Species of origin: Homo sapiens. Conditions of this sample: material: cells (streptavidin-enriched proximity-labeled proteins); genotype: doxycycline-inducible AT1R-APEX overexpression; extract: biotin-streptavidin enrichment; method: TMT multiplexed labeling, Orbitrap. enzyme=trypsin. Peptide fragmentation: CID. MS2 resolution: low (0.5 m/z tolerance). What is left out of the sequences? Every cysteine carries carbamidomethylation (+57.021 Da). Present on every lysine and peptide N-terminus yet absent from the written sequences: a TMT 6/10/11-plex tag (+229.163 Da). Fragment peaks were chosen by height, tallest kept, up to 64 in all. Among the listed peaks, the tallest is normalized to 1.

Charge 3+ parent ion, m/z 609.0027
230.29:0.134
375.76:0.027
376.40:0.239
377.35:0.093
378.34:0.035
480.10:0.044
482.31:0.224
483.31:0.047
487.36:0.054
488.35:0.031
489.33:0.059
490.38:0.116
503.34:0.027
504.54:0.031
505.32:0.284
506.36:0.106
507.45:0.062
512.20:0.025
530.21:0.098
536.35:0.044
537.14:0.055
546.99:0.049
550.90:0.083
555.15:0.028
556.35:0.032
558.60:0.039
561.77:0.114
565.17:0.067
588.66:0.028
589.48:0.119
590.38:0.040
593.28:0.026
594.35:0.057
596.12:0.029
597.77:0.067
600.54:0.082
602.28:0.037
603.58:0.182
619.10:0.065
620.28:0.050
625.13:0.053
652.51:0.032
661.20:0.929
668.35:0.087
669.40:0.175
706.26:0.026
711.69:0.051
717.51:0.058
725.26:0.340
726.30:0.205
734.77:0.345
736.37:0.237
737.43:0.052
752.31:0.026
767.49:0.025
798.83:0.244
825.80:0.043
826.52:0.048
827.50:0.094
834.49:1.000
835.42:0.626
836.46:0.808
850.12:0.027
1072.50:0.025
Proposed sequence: unidentified
Precursor neutral mass: 1823.986 Da